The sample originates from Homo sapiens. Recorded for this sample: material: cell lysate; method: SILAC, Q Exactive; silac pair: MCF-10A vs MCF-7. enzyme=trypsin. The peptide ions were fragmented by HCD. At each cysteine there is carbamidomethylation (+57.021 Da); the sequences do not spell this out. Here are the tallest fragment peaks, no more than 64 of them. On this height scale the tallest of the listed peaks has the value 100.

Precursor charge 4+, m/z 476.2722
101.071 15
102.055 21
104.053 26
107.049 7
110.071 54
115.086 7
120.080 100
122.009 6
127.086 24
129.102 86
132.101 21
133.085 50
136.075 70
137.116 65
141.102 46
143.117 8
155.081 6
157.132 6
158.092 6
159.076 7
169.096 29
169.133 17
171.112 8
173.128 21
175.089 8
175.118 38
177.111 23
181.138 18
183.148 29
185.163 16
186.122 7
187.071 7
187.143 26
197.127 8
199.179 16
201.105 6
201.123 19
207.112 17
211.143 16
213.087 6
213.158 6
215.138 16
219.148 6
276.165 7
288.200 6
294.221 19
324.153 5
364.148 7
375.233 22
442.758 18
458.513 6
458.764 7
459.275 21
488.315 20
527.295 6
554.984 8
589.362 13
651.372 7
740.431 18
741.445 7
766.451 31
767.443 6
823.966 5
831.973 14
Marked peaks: y1 = 175.118; y2 = 276.165; y3 = 375.233; y4 = 488.315; y5 = 589.362; y13++ = 766.451; y14++ = 831.973; y14+++ = 554.984; y16++++ = 458.513; b2 = 169.096; y1-NH3 = 158.092; a2 = 141.102; M immonium = 104.053; F immonium = 120.080; y16++++ isotope = 458.764
Candidates:
* APAMFNIRNIGKTLVTR	very high, 99%
PTMs: none
Monoisotopic mass: 1901.0669 Da
Precursor error: -3.8 ppm
Explained intensity: 30%
From protein: Small ribosomal subunit protein eS1 (RPS3A, P61247)
Taxon: Homo sapiens
Measured neutral mass: 1901.060 Da